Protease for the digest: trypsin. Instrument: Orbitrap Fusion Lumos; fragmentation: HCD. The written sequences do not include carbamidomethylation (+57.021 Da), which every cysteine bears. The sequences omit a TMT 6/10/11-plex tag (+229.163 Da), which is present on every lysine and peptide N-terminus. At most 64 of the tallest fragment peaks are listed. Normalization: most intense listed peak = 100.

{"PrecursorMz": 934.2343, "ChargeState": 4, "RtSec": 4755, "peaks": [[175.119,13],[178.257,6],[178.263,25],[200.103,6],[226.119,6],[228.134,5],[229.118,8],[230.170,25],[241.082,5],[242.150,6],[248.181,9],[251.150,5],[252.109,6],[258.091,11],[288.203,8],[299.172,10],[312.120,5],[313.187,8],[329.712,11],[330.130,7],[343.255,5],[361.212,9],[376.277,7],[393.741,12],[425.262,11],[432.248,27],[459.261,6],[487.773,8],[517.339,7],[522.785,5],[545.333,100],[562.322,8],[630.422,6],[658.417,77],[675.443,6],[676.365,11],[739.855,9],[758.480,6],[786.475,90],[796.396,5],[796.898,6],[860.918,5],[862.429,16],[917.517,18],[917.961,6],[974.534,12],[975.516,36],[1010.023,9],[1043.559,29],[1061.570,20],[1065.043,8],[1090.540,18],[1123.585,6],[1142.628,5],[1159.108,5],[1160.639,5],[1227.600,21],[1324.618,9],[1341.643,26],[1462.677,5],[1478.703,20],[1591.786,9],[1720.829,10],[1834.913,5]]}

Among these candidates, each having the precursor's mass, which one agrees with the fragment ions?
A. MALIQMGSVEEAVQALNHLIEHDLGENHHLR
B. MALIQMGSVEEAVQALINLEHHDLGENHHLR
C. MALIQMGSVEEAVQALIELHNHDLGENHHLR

The peptide is MALIQMGSVEEAVQALIELHNHDLGENHHLR (C).

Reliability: confident
Peak annotations:
m/z 175.119: y1
m/z 288.203: y2
m/z 425.262: y3
m/z 562.322: y4
m/z 676.365: y5
m/z 862.429: y7
m/z 975.516: y8
m/z 1090.540: y9
m/z 1227.600: y10
m/z 1341.643: y11
m/z 1478.703: y12
m/z 739.855: y12(2+)
m/z 1591.786: y13
m/z 796.396: y13(2+)
m/z 1720.829: y14
m/z 860.918: y14(2+)
m/z 361.212: b1
m/z 432.248: b2
m/z 545.333: b3
m/z 658.417: b4
m/z 786.475: b5
m/z 917.517: b6
m/z 974.534: b7
m/z 1061.570: b8
m/z 1160.639: b9
m/z 1324.618: y11-NH3
m/z 1065.043: y18-NH3(2+)
m/z 1043.559: b8-H2O
m/z 1142.628: b9-H2O
m/z 517.339: a3
m/z 630.422: a4
m/z 758.480: a5
m/z 200.103: internal QA
m/z 228.134: internal VQ
m/z 229.118: internal VE
m/z 242.150: internal IQ
m/z 251.150: internal LH
m/z 252.109: internal HN
m/z 299.172: internal AVQ
m/z 312.120: internal EEA-H2O
m/z 313.187: internal QAL
m/z 330.130: internal EEA
m/z 230.170: whole tag
m/z 796.898: y13(2+) iso1